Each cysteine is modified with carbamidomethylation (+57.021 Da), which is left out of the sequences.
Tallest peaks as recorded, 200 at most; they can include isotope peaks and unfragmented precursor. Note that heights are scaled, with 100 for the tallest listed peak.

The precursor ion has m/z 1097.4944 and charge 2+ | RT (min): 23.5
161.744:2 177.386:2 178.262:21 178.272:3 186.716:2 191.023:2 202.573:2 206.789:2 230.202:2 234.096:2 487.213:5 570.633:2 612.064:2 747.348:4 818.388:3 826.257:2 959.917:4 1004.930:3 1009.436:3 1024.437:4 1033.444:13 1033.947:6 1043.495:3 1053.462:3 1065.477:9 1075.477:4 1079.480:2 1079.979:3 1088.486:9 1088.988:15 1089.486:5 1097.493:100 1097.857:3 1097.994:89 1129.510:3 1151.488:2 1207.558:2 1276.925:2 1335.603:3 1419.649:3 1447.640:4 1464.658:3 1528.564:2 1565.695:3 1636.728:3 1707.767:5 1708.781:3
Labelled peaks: nothing assigned
Ranked matches: none found

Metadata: Conditions of this sample: organism: Papio (baboon). Digestion of the proteins employed trypsin. The peptide ions were fragmented by HCD; the mass spectrometer was Orbitrap Fusion Lumos.